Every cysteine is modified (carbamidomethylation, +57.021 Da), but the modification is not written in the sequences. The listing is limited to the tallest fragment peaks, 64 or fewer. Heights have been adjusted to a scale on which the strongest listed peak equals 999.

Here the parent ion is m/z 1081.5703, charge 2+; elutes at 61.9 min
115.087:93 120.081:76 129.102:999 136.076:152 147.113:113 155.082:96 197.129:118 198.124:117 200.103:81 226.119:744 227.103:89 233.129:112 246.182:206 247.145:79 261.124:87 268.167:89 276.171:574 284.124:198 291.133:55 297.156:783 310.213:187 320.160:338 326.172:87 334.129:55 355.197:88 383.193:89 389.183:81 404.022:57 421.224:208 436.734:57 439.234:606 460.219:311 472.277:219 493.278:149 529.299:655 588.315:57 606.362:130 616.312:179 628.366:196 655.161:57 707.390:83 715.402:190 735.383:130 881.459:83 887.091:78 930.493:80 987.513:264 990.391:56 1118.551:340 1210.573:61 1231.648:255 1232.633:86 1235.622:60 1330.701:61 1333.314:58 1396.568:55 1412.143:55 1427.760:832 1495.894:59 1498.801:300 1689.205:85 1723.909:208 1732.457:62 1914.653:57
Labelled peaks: y1 147.113 | y2 246.182 | y4 472.277 | y5 529.299 | y6 628.366 | y7 715.402 | y9 930.493 | y10 987.513 | y11 1118.551 | y12 1231.648 | y13 1330.701 | y14 1427.760 | y15 1498.801 | y17 1723.909 | b2 276.171 | b3 439.234 | b6 735.383 | b10^2+ 588.315 | y1-18 129.102 | b3-18 421.224 | a6 707.390 | int. GP 155.082 | int. PV 197.129 | int. PQ-28 198.124 | int. QA 200.103 | int. PQ 226.119 | int. PE 227.103 | int. YP-28 233.129 | int. YP 261.124 | int. APV 268.167 | int. GPE 284.124 | int. PQA 297.156 | int. PVI 310.213 | int. PEV 326.172 | int. VGPE 383.193 | int. YPQ 389.183 | int. YPQA 460.219 | int. PQAPV 493.278 | int. PQAPVI 606.362 | Imm-F 120.081 | Imm-Y 136.076
Candidate: FKYPQAPVIMGNTSVGPEVK, probability 0.99
PTMs: none | Elemental formula: C99H156N24O28S | Bonds covered: 15 of 19 | Protein match: Aldehyde oxidase (AOX1, Q06278) | Organism: Homo sapiens

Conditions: The biological source of the sample is Homo sapiens. Experimental condition: clinical group: histologically normal; time: adult; material: liver; extract: basic reversed-phase peptide fractionation; method: basic reversed-phase fractionation, LTQ Orbitrap Elite; fraction: 18. The proteins were cleaved with trypsin. The fragments were produced by HCD.